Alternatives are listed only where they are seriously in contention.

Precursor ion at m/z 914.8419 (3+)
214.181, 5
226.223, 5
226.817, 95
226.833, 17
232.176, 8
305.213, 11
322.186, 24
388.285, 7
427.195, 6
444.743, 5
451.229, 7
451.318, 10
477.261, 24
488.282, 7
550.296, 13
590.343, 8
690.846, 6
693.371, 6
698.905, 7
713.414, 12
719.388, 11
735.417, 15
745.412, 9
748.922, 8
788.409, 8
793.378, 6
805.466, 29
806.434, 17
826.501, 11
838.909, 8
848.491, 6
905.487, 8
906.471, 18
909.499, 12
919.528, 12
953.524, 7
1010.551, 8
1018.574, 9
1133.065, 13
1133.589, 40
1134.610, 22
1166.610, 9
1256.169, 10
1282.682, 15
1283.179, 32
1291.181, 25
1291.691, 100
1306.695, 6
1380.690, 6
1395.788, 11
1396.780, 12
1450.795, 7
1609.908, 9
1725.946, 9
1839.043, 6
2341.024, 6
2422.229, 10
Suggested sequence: [TMTpro]-GDLESVLDLTGK[TMTpro]LNEVEFR
Certainty: confident
Lower-ranked matches: none
Modifications: a TMTpro tag on the N-terminus and a TMTpro tag on K12
Molecular formula: C109[13C]14H202N26[15N]4O39
Error: -2.1 ppm
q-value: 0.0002
Neutral mass: 2741.504 Da
Order not fixed by the main ion series: G1-D2, G11-K12, N14-E15, F18-R19
Annotated peaks:
322.186 → y2 +FR
451.229 → y3 +E
550.296 → y4 +V
793.378 → y6 +NE
906.471 → y7 +L
1395.788 → y9 +GK[TMTpro]
748.922 → y10++ +T
1609.908 → y11 +L
805.466 → y11++
919.528 → y13++ +LD
477.261 → b2 +[TMTpro]-GD
590.343 → b3 +L
719.388 → b4 +E
806.434 → b5 +S
905.487 → b6 +V
1018.574 → b7 +L
1133.589 → b8 +D
788.409 → b5-H2O
305.213 → cleaved tag
1396.780 → y9 isotope
Probably co-isolated: [TMTpro]-ATTDLFTNTENYAGIIFDK[TMTpro], 3+, precursor 914.82. Ions: y1 451.318, b4 693.371, y3 713.414, y4 826.501, b6 953.524

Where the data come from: Peptides were produced with trypsin as the protease. Run on Orbitrap Fusion Lumos.